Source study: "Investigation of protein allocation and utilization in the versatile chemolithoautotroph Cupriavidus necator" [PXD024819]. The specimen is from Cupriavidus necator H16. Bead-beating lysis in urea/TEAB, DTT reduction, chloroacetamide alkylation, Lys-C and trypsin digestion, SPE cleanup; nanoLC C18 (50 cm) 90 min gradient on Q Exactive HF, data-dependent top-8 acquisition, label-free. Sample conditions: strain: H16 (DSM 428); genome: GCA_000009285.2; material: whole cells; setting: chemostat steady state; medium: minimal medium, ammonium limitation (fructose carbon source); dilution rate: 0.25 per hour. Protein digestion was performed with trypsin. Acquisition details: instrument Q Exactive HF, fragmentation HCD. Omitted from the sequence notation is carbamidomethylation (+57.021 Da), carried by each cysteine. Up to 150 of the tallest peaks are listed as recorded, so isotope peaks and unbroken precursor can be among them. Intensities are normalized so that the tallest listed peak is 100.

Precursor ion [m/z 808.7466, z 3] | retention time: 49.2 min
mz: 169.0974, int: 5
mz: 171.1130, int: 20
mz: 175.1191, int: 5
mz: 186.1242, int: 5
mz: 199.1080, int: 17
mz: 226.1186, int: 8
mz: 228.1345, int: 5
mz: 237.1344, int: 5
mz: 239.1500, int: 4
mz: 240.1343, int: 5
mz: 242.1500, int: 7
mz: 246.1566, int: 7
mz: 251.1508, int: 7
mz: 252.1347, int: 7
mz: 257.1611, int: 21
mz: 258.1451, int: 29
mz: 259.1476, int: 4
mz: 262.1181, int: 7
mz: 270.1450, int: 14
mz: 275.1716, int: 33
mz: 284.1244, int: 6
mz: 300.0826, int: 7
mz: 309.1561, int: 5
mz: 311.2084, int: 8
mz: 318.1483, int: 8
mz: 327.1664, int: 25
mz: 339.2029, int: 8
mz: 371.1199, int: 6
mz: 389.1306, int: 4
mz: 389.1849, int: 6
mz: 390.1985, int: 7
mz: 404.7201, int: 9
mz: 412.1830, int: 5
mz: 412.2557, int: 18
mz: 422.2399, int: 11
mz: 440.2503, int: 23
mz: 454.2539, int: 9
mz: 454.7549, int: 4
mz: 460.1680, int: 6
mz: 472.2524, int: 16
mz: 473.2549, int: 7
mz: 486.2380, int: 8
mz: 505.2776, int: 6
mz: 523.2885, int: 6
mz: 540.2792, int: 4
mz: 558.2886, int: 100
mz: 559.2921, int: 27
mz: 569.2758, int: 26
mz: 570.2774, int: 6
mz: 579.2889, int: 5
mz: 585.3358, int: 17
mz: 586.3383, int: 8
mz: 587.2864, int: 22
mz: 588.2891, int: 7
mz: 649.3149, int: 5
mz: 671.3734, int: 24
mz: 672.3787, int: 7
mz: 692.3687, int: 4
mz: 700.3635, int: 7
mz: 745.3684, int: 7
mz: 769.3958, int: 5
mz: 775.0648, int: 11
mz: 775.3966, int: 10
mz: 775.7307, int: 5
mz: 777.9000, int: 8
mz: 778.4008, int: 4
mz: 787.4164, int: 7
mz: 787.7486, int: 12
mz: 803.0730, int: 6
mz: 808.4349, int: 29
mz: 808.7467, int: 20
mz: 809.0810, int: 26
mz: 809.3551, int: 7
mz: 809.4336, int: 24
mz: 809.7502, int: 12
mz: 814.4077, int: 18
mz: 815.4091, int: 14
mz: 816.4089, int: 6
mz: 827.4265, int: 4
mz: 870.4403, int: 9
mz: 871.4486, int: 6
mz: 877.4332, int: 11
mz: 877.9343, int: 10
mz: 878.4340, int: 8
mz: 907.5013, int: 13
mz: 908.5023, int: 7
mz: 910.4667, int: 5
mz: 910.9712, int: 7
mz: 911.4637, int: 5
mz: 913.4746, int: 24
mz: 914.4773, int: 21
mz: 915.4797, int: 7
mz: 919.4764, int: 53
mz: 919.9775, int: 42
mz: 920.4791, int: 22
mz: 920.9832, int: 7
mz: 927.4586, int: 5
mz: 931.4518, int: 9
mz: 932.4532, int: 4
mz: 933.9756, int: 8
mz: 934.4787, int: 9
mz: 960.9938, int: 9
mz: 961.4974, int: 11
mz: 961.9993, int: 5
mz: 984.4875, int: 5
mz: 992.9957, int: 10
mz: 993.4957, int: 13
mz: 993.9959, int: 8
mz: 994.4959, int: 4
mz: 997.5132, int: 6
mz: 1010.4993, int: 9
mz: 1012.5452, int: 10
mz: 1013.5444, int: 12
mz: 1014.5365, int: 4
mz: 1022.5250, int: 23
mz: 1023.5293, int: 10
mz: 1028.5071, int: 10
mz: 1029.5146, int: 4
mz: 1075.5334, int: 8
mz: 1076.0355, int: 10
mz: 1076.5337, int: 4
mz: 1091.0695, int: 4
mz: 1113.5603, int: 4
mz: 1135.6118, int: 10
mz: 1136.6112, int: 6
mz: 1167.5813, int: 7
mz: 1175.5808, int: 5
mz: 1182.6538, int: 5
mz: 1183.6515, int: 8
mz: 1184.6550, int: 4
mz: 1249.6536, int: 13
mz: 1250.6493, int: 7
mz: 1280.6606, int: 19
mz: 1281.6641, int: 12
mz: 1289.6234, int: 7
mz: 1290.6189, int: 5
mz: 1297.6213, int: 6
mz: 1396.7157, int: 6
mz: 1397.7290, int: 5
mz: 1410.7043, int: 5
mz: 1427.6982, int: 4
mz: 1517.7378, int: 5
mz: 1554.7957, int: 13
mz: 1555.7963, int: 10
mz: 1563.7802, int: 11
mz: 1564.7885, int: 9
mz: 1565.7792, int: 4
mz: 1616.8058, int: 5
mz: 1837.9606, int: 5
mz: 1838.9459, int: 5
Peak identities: 169.0974 PA internal, 171.1130 a2, 199.1080 b2, 226.1186 PAG internal, 228.1345 NL internal, 237.1344 VH internal, 242.1500 a3, 251.1508 HL internal, 252.1347 b3-H2O, 257.1611 y2-H2O, 258.1451 y2-NH3, 259.1476 y2-NH3 13C, 262.1181 FN internal, 270.1450 b3, 275.1716 y2, 284.1244 PAD internal, 309.1561 b4-H2O, 318.1483 GIM[+15.9949] internal, 327.1664 b4, 339.2029 PAGI internal, 389.1849 AGIM[+15.9949] internal, 390.1985 y3, 404.7201 y7^2+, 412.1830 PADQ internal, 412.2557 a5, 422.2399 b5-H2O, 440.2503 b5, 454.2539 y8^2+, 454.7549 y8^2+ 13C, 486.2380 PAGIM[+15.9949] internal, 523.2885 b6-CH4SO, 540.2792 y5-H2O, 558.2886 y5, 559.2921 a6, 569.2758 b6-H2O, 570.2774 b6-H2O 13C, 587.2864 b6, 588.2891 b6 13C, 671.3734 y6, 672.3787 y6 13C, 775.0648 y22^3+, 775.3966 y22^3+ 13C, 775.7307 y22^3+ 13C2, 777.9000 y14^2+, 778.4008 y14^2+ 13C, 787.4164 parent-CH4SO^3+, 787.7486 parent-CH4SO^3+ 13C, 803.0730 parent-NH3^3+, 808.7467 parent^3+, 809.0810 parent^3+ 13C, 827.4265 y15^2+, 870.4403 b9, 871.4486 b9 13C, 877.4332 b17^2+, 877.9343 b17^2+ 13C, 878.4340 b17^2+ 13C2, 907.5013 y8, 908.5023 y8 13C, 910.4667 y17-H2O^2+, 910.9712 y17-NH3^2+, 919.4764 y17^2+, 919.9775 y17^2+ 13C, 920.4791 y17^2+ 13C2, 920.9832 y17^2+ 13C3, 927.4586 b10, 933.9756 b18^2+, 934.4787 b18^2+ 13C, 960.9938 y18-CH4SO^2+, 961.4974 y18-CH4SO^2+ 13C, 961.9993 y18-CH4SO^2+ 13C2, 984.4875 y18-NH3^2+, 992.9957 y18^2+, 993.4957 y18^2+ 13C, 993.9959 y18^2+ 13C2, 994.4959 y18^2+ 13C3, 1010.4993 b11-H2O, 1022.5250 y9, 1023.5293 y9 13C, 1028.5071 b11, 1029.5146 b11 13C, 1075.5334 b21^2+, 1076.0355 b21^2+ 13C, 1076.5337 b21^2+ 13C2, 1113.5603 y21^2+, 1135.6118 y10, 1136.6112 y10 13C, 1175.5808 b12, 1249.6536 y11, 1250.6493 y11 13C, 1289.6234 b13, 1290.6189 b13 13C, 1396.7157 y12, 1397.7290 y12 13C, 1517.7378 b15, 1554.7957 y14, 1555.7963 y14 13C, 1616.8058 b16, 1837.9606 y17
Best candidate: TPAGIM[+15.9949]PSVGTFNLDVHLPADQK
Conf.: high, 98%
Formula: C107H170N28O34S; Monoisotopic mass: 2423.2155 Da; Precursor mass error: +1.0 ppm; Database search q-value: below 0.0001; Taxon: Cupriavidus necator; Order taken from the database: P7-S8, P19-A20, Q22-K23